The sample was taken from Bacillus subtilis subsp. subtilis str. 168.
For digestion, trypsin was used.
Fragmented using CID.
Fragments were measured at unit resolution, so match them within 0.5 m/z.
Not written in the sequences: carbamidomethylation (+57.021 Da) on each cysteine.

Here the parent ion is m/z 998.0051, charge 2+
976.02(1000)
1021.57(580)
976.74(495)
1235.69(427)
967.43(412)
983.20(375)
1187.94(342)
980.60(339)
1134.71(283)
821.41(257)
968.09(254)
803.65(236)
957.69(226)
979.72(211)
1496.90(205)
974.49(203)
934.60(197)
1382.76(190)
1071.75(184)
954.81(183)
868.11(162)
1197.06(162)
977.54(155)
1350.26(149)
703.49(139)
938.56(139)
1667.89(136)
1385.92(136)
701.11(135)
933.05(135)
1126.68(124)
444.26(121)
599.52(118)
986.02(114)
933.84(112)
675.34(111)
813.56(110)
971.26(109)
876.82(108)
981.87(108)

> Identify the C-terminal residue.
Lysine, i.e. K.

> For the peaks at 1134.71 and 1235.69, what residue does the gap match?
A residue mass of 101.05, that of threonine (T), matches the observed gap of 100.98.

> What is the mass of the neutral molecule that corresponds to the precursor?
The calculation (m/z − 1.00728) × 2 returns 1993.996 Da.

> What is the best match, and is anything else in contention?
IEQQNFTLSIETFEPAK (near certain)

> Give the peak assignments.
y9 (1021.57); y11 (1235.69); y10 (1134.71); y7 (821.41); y13 (1496.90); b8 (974.49); y8 (934.60); y12 (1382.76); y15-18^2 (868.11); y4 (444.26); y6-17 (675.34)

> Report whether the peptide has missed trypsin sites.
The peptide contains none.

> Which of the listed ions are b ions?
b8.